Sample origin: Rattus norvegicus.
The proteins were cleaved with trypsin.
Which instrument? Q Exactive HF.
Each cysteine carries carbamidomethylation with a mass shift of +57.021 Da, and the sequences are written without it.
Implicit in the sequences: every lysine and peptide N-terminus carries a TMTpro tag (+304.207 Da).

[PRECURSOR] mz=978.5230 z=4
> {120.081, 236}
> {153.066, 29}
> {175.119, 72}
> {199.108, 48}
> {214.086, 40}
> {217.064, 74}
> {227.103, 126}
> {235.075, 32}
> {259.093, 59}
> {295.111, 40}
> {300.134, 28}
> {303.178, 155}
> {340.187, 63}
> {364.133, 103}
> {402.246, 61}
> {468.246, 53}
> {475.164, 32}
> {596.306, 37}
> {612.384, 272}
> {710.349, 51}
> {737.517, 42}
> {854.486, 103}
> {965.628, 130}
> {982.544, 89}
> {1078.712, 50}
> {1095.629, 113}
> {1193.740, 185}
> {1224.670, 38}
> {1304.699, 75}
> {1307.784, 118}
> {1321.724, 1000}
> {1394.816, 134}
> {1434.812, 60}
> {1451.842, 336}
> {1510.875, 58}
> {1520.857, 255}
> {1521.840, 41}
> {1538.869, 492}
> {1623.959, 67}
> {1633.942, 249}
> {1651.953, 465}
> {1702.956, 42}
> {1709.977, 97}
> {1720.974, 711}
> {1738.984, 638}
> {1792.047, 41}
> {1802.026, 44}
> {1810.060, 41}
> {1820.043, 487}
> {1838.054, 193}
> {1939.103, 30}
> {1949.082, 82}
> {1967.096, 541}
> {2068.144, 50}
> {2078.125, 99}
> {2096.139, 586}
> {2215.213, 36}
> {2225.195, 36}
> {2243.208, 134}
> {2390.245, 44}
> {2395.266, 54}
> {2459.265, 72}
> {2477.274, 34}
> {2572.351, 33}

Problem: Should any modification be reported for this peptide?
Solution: Yes; oxidation on M16.

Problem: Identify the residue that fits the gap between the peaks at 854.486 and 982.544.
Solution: Observed difference: 128.058. Matching residue: glutamine (Q). Residue mass: 128.059.

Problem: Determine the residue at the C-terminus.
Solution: It is arginine (R).

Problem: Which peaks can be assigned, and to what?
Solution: 175.119 (y1); 303.178 (y2); 402.246 (y3); 612.384 (y5); 854.486 (y7); 982.544 (y8); 1095.629 (y9); 1224.670 (y10); 1321.724 (y11); 1434.812 (y12); 1521.840 (y13); 737.517 (b1); 965.628 (b3); 1078.712 (b4); 1193.740 (b5); 1307.784 (b6); 1394.816 (b7); 1451.842 (b8); 1538.869 (b9); 1651.953 (b10); 1738.984 (b11); 1838.054 (b12); 1967.096 (b13); 2096.139 (b14); 2243.208 (b15); 2390.245 (b16); 2477.274 (b17); 1304.699 (y11-NH3); 1520.857 (b9-H2O); 1633.942 (b10-H2O); 1720.974 (b11-H2O); 1820.043 (b12-H2O); 1949.082 (b13-H2O); 2078.125 (b14-H2O); 2225.195 (b15-H2O); 2459.265 (b17-H2O); 2572.351 (b18-H2O); 1510.875 (a9); 1623.959 (a10); 1810.060 (a12); 1939.103 (a13); 2068.144 (a14); 2215.213 (a15); 199.108 (int. PE-CO); 217.064 (int. M(+15.99)S-H2O); 227.103 (int. PE); 235.075 (int. M(+15.99)S); 259.093 (int. EE); 295.111 (int. FM(+15.99)); 340.187 (int. LPE); 468.246 (int. PELQ); 596.306 (int. PELQQ); 710.349 (int. PELQQN); 120.081 (imm(F))

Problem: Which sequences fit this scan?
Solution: {"KLDLDNSGSLSVEEFM(+15.99)SLPELQQNPLVQR": "99%"}